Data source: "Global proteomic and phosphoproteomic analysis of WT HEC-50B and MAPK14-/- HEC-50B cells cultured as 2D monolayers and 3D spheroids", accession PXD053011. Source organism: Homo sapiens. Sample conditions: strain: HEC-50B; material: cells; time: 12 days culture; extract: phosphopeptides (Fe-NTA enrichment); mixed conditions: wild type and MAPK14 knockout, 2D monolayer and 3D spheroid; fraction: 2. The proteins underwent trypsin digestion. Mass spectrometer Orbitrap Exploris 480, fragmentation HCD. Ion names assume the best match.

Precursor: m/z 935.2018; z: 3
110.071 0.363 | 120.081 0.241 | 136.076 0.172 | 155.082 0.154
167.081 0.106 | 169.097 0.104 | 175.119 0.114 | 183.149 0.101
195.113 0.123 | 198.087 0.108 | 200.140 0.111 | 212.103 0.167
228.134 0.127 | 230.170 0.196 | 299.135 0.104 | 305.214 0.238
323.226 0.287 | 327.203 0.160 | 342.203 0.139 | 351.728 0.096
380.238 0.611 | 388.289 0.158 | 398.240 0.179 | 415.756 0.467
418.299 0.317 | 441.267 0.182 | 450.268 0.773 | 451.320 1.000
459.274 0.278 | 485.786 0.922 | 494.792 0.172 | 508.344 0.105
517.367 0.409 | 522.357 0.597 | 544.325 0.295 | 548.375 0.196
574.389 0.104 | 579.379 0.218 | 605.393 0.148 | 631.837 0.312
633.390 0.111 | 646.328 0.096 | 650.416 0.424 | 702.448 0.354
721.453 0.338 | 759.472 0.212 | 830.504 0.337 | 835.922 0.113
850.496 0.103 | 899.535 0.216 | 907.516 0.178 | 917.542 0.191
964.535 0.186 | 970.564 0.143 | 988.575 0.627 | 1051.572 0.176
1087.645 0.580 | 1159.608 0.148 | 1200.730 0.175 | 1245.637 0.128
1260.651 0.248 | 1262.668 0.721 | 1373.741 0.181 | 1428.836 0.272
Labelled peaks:
  451.320 y(1)
  522.357 y(2)
  650.416 y(3)
  721.453 y(4)
  850.496 y(5)
  907.516 y(6)
  964.535 y(7)
  1051.572 y(8)
  1262.668 y(10)
  631.837 y(10)²⁺
  418.299 b(1)
  517.367 b(2)
  574.389 b(3)
  702.448 b(4)
  759.472 b(5)
  830.504 b(6)
  917.542 b(7)
  988.575 b(8)
  1087.645 b(9)
  1200.730 b(10)
  1428.836 b(12)
  633.390 y(3)-NH3
  1245.637 y(10)-NH3
  899.535 b(7)-H2O
  970.564 b(8)-H2O
  212.103 int(PN)
  299.135 int(PNS)
  342.203 int(LLD)
  305.214 whole tag
Proposed peptide: [TMTpro]-LVGQGASAVLLDLPNSGGEAQAK[TMTpro]
ID confidence: 0.99
Modified residues: a TMTpro tag on the N-terminus and a TMTpro tag on K23
Theoretical neutral mass: 2802.5737 Da
Precursor error: +3.5 ppm
Explained intensity: 52%
Source protein: 3-hydroxyacyl-CoA dehydrogenase type-2 (HSD17B10, Q99714)
Location: 30-52
Protein's organism: Homo sapiens
Order not fixed by the main ion series: L11-D12, P14-N15